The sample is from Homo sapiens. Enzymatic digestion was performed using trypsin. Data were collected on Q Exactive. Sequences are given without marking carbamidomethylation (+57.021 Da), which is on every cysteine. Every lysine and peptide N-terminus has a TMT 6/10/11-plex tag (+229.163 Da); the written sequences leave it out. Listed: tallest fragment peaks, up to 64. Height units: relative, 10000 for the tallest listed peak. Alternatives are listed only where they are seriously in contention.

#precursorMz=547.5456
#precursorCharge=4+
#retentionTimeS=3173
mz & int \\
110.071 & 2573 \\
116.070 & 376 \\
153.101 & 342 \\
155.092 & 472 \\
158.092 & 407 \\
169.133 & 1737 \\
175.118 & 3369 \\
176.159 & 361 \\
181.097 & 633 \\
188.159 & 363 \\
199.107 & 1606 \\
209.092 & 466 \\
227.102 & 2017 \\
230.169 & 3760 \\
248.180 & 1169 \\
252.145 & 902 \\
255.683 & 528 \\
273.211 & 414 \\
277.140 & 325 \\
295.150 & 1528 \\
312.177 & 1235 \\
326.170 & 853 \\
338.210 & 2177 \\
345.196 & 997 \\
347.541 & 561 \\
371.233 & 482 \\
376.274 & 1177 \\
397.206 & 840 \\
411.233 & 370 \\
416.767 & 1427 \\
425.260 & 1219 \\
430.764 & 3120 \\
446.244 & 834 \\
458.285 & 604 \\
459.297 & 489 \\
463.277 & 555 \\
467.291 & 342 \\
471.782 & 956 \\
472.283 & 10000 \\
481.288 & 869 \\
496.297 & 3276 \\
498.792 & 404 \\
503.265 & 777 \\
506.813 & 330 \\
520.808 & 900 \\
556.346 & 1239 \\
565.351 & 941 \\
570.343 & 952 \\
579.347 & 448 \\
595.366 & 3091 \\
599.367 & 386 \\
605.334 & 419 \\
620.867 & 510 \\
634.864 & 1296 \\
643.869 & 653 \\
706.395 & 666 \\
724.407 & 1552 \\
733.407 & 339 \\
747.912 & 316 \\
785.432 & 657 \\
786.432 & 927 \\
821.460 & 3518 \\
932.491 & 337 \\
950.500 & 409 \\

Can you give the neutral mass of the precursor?
2186.153 Da, obtained as 4 × (m/z − 1.00728).

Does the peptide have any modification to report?
Yes, the peptide is modified: phosphorylation on T5.

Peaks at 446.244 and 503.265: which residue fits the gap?
Here the gap is 57.021, a match for glycine (G) with its residue mass of 57.021.

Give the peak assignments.
472.28 is b5-H3PO4++ | 230.17 is tag ion | 821.46 is y7 | 175.12 is y1 | 496.30 is y4 | 430.76 is b4++ | 595.37 is y5 | 110.07 is imm H | 227.10 is internal-EP | 199.11 is internal-EP-CO | 724.41 is y6 | 295.15 is y2-NH3 | 634.86 is b8-H3PO4++ | 312.18 is y2 | 425.26 is y3 | 345.20 is b1 | 570.34 is b7-H3PO4++ | 520.81 is b6-H3PO4++ | 326.17 is internal-PVE | 397.21 is internal-PEVA | 446.24 is b2 | 503.27 is b3 | 706.40 is y6-H2O | 209.09 is internal-EP-H2O | 950.50 is y8 | 158.09 is y1-NH3 | 411.23 is y7++ | 932.49 is y8-H2O | 747.91 is b10-H3PO4++

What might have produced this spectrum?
{"DTGKT[+79.9663]PVEPEVAIHR": "99%"}

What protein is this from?
Small ribosomal subunit protein uS10 (RPS20, P60866), residues 5 to 19.